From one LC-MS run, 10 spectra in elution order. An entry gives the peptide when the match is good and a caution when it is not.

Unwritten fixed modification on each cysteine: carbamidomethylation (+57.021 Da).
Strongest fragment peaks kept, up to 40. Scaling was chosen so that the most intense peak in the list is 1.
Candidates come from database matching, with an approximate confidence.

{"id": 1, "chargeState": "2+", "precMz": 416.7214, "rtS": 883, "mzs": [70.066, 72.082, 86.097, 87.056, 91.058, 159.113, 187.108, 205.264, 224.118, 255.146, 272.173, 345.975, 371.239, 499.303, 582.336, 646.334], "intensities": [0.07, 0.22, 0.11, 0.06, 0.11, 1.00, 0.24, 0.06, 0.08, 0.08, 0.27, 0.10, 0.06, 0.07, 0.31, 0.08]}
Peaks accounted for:
  272.17 y2 +PR
  371.24 y3 +V
  499.30 y4 +Q
  646.33 y5 +M[+15.9949]
  187.11 b2 +SV
  255.15 y2-NH3
  582.34 y5-CH4SO
  159.11 a2
  70.07 immonium P
  72.08 immonium V
First choice: SVM[+15.9949]QVPR [secure]
Calculated mass: 831.4273 Da
Share of listed intensity explained: 82%
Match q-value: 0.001
Observed mass: 831.428 Da

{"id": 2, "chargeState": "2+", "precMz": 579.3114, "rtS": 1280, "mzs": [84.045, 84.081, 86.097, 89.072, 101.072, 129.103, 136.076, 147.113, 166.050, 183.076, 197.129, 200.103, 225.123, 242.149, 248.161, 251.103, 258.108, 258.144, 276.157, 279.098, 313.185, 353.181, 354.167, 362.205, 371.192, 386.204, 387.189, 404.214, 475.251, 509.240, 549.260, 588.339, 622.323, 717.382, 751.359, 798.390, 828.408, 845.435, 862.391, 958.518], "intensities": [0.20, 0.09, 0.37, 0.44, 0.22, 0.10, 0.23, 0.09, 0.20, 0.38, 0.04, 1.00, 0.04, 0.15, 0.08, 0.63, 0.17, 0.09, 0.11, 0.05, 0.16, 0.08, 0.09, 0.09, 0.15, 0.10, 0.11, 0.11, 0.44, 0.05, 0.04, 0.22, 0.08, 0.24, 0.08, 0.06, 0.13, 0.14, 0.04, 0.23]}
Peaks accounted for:
  147.11 y1 +K
  276.16 y2 +T[+27.9949]
  404.21 y3 +Q
  475.25 y4 +A
  588.34 y5 +I
  717.38 y6 +E
  845.44 y7 +Q
  958.52 y8 +L
  200.10 b2 +AQ
  313.19 b3 +L
  129.10 y1-H2O
  258.14 y2-H2O
  386.20 y3-H2O
  387.19 y3-NH3
  828.41 y7-NH3
  183.08 b2-NH3
  242.15 int QL
  258.11 int QE
  353.18 int LQE-H2O
  371.19 int LQE
  84.05 immonium E-H2O
  84.08 immonium K-NH3
  86.10 immonium L/I
  101.07 immonium Q
First choice: AQLQEIAQT[+27.9949]K [probable]
Calculated mass: 1156.6088 Da
Share of listed intensity explained: 69%
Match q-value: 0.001
Observed mass: 1156.608 Da

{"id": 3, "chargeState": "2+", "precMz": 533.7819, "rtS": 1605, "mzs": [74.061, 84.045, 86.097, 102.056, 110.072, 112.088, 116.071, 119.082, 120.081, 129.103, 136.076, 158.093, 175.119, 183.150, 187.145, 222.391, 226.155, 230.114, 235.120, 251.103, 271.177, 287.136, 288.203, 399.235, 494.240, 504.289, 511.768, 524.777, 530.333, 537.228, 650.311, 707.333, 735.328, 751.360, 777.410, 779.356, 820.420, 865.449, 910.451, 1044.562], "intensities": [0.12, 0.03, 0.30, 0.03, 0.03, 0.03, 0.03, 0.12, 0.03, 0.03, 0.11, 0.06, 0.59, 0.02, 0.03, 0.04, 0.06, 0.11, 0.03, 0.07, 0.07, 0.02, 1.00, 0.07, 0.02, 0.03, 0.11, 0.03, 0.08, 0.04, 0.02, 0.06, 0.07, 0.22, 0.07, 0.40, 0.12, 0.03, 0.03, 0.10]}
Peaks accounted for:
  175.12 y1 +R
  288.20 y2 +I
  530.33 y4 +LE
  230.11 b2 +TQ
  287.14 b3 +G
  537.23 b5 +VE[+21.9819]
  650.31 b6 +L
  779.36 b7 +E
  158.09 y1-NH3
  271.18 y2-NH3
  399.24 y3-H2O
  820.42 y7-NH3
  74.06 a1
  751.36 a7
  524.78 precursor-H2O²⁺
  251.10 int VE[+21.9819]
  84.05 immonium E-H2O
  86.10 immonium L/I
  102.06 immonium E
  112.09 immonium R-NH3
First choice: TQGVELEIR + a sodium ion in place of a proton (+21.982 Da) (site open) [probable]
Observed mass: 1065.549 Da

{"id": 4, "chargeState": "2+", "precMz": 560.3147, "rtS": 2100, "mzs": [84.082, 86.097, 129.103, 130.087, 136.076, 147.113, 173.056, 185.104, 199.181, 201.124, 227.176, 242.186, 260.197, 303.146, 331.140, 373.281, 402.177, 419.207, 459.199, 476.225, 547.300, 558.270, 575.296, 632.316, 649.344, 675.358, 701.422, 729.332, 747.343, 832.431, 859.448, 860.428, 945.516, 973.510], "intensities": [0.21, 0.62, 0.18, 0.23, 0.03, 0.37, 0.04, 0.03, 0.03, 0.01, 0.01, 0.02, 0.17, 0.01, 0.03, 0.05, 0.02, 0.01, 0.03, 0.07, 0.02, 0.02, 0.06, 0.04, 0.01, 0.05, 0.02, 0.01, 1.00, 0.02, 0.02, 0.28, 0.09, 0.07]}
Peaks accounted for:
  147.11 y1 +K
  260.20 y2 +I
  373.28 y3 +I
  701.42 y7
  185.10 b1 +[+27.9949]-R
  419.21 b3 +YA
  476.23 b4 +G
  575.30 b5 +V
  632.32 b6 +G
  747.34 b7 +D
  860.43 b8 +I
  973.51 b9 +I
  129.10 y1-H2O
  130.09 y1-NH3
  242.19 y2-H2O
  331.14 b2-NH3
  402.18 b3-NH3
  459.20 b4-NH3
  558.27 b5-NH3
  729.33 b7-H2O
  547.30 a5
  832.43 a8
  945.52 a9
  173.06 int GD
  199.18 int II-CO
  227.18 int II
  84.08 immonium K-NH3
  86.10 immonium L/I
  136.08 immonium Y
First choice: [+27.9949]-RYAGVGDIIK [probable]
Calculated mass: 1118.6084 Da
Share of listed intensity explained: 97%
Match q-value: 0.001
Observed mass: 1118.615 Da

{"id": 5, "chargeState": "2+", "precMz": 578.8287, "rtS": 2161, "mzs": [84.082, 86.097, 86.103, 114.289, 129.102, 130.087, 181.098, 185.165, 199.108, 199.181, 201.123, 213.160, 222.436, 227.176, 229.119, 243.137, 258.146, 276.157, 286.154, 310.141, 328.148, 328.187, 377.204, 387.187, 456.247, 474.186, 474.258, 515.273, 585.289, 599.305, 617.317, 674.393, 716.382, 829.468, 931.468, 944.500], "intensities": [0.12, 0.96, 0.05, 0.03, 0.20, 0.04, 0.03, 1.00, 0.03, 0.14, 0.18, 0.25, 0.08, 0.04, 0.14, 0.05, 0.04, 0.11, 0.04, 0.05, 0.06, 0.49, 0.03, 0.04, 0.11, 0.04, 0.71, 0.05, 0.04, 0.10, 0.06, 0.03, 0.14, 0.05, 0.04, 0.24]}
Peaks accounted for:
  276.16 y2 +EK
  377.20 y3 +T
  474.26 y4 +P
  617.32 y5 +E[+14.0157]
  716.38 y6 +V
  829.47 y7 +I
  944.50 y8 +D
  213.16 b2 +LV
  328.19 b3 +D
  129.10 y1-H2O
  130.09 y1-NH3
  258.15 y2-H2O
  456.25 y4-H2O
  599.31 y5-H2O
  185.17 a2
  181.10 int PT-H2O
  199.11 int PT
  201.12 int DI-CO
  229.12 int DI
  243.14 int VE[+14.0157]
  310.14 int PTE-H2O
  328.15 int PTE
  84.08 immonium K-NH3
  86.10 immonium L/I
First choice: LVDIVE[+14.0157]PTEK [probable]
Calculated mass: 1155.6387 Da
Share of listed intensity explained: 89%
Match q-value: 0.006
Observed mass: 1155.643 Da

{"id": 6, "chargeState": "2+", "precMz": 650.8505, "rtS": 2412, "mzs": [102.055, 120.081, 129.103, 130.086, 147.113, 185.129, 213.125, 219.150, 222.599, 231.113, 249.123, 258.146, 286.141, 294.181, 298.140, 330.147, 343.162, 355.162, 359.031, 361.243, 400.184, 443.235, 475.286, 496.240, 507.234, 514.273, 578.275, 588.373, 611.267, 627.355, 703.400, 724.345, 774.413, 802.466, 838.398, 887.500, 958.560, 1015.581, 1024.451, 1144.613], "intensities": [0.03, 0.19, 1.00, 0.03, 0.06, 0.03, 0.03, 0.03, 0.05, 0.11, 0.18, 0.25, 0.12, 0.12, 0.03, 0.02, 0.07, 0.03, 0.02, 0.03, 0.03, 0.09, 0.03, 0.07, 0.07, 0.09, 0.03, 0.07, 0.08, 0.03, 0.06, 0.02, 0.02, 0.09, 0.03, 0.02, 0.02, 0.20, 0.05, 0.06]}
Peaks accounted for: no ion series assigned
First choice: no reliable match
Observed mass: 1299.686 Da

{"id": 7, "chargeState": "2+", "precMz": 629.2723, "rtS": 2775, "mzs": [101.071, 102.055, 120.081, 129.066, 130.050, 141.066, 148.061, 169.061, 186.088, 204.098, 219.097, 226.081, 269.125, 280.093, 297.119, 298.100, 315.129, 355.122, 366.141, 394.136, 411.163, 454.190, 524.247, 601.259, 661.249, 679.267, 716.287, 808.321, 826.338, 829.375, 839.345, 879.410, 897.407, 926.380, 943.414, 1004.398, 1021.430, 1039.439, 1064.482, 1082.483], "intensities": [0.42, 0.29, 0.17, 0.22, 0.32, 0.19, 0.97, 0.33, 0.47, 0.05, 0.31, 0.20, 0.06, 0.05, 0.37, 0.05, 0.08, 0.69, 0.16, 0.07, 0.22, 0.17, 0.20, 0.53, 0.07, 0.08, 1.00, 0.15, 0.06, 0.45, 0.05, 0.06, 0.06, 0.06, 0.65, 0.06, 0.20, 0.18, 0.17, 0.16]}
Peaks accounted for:
  148.06 y1 +E
  219.10 y2 +A
  716.29 y7
  829.38 y8 +L
  943.41 y9 +N
  315.13 b3 +EGQ
  679.27 b6 +NLD[+21.9819]
  826.34 b7 +F
  1039.44 b10 +VGG
  130.05 y1-H2O
  926.38 y9-NH3
  169.06 b2-H2O
  297.12 b3-H2O
  298.10 b3-NH3
  411.16 b4-H2O
  524.25 b5-H2O
  661.25 b6-H2O
  808.32 b7-H2O
  1021.43 b10-H2O
  102.06 a1
  129.07 int GA
  186.09 int GQ
  101.07 immonium Q
  120.08 immonium F
First choice: EGQNLDFVGGAE + a sodium ion in place of a proton (+21.982 Da) (site open) [probable]
Observed mass: 1256.530 Da

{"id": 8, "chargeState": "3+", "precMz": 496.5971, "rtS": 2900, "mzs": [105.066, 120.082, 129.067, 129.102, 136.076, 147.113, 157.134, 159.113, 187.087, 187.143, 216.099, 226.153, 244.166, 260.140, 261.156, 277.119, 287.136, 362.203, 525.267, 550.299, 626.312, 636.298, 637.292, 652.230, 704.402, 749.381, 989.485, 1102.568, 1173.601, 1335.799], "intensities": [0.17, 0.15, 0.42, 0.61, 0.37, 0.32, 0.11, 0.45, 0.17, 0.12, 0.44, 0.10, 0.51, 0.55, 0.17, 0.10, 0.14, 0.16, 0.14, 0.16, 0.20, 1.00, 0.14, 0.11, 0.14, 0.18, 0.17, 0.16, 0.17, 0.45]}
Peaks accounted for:
  147.11 y1 +K
  261.16 y2 +N
  362.20 y3 +T
  525.27 y4 +Y
  626.31 y5 +T
  989.49 y8 +D[+21.9819]IL
  1102.57 y9 +L
  1173.60 y10 +A
  636.30 b6
  749.38 b7 +I
  129.10 y1-H2O
  159.11 a2
  216.10 int SQ
  287.14 int SQA
  136.08 immonium Y
First choice: VSQALDILTYTNK with a sodium ion in place of a proton (+21.982 Da); the site is not settled [probable]
Observed mass: 1486.769 Da

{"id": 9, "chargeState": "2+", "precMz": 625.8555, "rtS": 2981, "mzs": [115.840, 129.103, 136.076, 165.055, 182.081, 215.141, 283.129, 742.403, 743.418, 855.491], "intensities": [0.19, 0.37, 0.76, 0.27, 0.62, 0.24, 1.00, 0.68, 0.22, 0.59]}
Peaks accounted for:
  182.08 y1 +Y
  283.13 y2 +T
  742.40 b7
  855.49 b8 +I
  215.14 int LT
  136.08 immonium Y
First choice: KVSQALDILTY [probable]
Calculated mass: 1249.6918 Da
Share of listed intensity explained: 79%
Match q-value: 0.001
Observed mass: 1249.696 Da

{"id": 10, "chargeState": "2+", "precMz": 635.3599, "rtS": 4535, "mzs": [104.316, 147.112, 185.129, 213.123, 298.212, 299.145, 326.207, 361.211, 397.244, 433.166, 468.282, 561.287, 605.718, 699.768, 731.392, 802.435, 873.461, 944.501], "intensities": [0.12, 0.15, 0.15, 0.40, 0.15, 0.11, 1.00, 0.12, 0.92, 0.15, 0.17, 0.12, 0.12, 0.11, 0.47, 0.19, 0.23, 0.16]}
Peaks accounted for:
  147.11 y1 +K
  361.21 y3 +DV
  561.29 y5 +AE
  731.39 y7 +GI
  802.44 y8 +A
  873.46 y9 +A
  944.50 y10 +A
  213.12 b2 +[+27.9949]-AI
  326.21 b3 +L
  397.24 b4 +A
  468.28 b5 +A
  185.13 a2
  298.21 a3
First choice: [+27.9949]-AILAAAGIAEDVK [probable]
Calculated mass: 1268.6976 Da
Share of listed intensity explained: 87%
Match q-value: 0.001
Observed mass: 1268.705 Da

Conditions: Protease for the digest: trypsin. The technique used to fragment the peptides was HCD.